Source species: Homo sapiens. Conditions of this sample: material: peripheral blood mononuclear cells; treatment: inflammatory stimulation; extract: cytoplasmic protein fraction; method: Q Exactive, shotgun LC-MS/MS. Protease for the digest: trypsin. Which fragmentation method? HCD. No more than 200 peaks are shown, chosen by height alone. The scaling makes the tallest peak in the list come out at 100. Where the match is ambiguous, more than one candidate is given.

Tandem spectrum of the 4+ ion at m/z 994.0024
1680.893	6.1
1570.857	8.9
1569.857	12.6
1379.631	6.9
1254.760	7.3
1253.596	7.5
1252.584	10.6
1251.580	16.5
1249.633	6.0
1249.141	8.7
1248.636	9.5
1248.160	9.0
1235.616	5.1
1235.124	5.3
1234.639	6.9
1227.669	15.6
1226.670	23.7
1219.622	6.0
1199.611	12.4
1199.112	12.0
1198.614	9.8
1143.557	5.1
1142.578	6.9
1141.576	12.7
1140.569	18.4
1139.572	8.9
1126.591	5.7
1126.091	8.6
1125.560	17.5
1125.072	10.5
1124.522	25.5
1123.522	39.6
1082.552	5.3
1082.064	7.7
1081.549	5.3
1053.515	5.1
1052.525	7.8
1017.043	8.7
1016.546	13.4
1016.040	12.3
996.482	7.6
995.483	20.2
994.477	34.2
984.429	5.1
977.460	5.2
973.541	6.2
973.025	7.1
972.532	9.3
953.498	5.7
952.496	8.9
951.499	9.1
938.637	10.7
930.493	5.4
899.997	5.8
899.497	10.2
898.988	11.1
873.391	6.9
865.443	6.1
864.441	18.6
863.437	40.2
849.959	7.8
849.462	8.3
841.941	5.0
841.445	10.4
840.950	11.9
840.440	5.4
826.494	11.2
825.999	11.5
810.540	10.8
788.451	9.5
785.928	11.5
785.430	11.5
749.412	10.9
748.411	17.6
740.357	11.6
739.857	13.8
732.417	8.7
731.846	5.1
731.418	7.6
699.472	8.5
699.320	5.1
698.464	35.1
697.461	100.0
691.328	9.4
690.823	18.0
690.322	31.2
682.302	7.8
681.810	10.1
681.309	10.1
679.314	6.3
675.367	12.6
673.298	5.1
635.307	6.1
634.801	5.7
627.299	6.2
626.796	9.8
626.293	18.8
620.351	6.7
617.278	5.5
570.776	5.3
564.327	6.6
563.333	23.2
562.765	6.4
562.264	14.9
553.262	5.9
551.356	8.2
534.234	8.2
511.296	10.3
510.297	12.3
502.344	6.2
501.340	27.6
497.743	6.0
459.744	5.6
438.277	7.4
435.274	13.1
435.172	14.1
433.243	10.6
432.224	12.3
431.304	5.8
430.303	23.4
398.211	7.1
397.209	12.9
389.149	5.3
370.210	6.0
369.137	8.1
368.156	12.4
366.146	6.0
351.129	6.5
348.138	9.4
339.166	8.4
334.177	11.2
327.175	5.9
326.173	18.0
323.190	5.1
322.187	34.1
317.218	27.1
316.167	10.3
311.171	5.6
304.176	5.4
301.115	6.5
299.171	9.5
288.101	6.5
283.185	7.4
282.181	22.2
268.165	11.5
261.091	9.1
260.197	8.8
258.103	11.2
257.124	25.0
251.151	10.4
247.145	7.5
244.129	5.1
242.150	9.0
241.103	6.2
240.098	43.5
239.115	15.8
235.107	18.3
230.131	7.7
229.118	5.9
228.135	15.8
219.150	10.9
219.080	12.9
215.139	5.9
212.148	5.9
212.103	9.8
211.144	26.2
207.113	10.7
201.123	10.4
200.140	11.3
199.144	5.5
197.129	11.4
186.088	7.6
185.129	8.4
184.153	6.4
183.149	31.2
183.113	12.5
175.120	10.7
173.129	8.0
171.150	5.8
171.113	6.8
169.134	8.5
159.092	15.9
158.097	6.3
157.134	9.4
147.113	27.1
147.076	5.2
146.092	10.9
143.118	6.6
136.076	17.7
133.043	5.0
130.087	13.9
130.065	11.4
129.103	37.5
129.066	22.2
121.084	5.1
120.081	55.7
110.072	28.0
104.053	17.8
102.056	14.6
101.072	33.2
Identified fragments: 697.461 y7; 120.081 F immonium; 863.437 b8; 1123.522 b10; 129.103 y1-H2O; 698.464 y7 M+1; 322.187 b3; 101.072 Q immonium; 690.322 b12++; 183.149 internal IP-CO; 110.072 H immonium; 501.340 y5; 147.113 y1; 317.218 y3; 211.144 internal IP; 1124.522 b10 M+1; 257.124 internal QQ; 430.303 y4; 563.333 b5; 626.293 b11++; 864.441 b8 M+1; 235.107 internal FS; 690.823 b12++ M+1; 104.053 M immonium; 748.411 b7; 1251.580 b11; 228.135 internal QV; 562.264 b10++; 102.056 E immonium; 130.087 y1-NH3; 739.857 b13++; 1016.546 y19++ M+1; 435.274 b4; 219.080 internal SM; 1569.857 y15; 1199.611 y22++ M+2; 432.224 b8++; 1016.040 y19++; 1199.112 y22++ M+1; 840.950 y16-NH3++; 740.357 b13++ M+1; 268.165 internal PVA; 785.430 y15++; 785.928 y15++ M+1; 197.129 internal PV; 200.140 internal QV-CO; 334.177 internal VFS; 898.988 y17++; 219.150 internal VF-CO; 749.412 b7 M+1; 810.540 y8; 938.637 y9; 207.113 internal FS-CO; 433.243 internal VVFS; 1252.584 b11 M+1; 1125.072 y21++; 251.151 internal LH; 841.445 y16-NH3++ M+1; 316.167 internal VFS-H2O; 899.497 y17++ M+1; 681.810 b12-NH3++; 626.796 b11++ M+1; 1198.614 y22++; 299.171 internal LQG; 157.134 a2; 691.328 b12++ M+2; 348.138 internal FSM-H2O; 972.532 y18++; 261.091 internal ME; 242.150 internal LQ; 1570.857 y15 M+1; 260.197 y2; 1017.043 y19++ M+2; 169.134 internal PV-CO; 699.472 y7 M+2; 185.129 b2; 849.462 y16++; 551.356 internal PVALGL; 849.959 y16++ M+1; 186.088 internal QG; 247.145 internal VF; 1253.596 b11 M+2; 973.025 y18++ M+1; 1379.631 b12; 171.113 internal VA; 620.351 b6; 143.118 internal VA-CO; 301.115 internal GQD; 562.765 b10++ M+1; 184.153 internal IP-CO M+1; 502.344 y5 M+1; 627.299 b11++ M+2; 1680.893 y16-NH3; 865.443 b8 M+2; 366.146 internal FSM; 497.743 b9++; 553.262 b10-H2O++; 212.148 internal IP M+1; 171.150 internal VV-CO; 899.997 y17++ M+2; 431.304 y4 M+1; 199.144 internal VV; 304.176 b3-H2O; 389.149 internal MEQ; 977.460 b9-NH3; 244.129 internal DK; 323.190 b3 M+1; 121.084 F immonium M+1; 841.941 y16-NH3++ M+2
Candidate peptides: {"ALHLQGQDMEQQVVFSMSFVQGEESNDKIPVALGLK": "near certain"}
Modified residues: none
Formula: C174H278N46O56S2
Intensity explained: 64%
Bond coverage: 27 of 35
Protein match: Interleukin-1 beta (IL1B, P01584)
Species: Homo sapiens
Observed mass: 3971.980 Da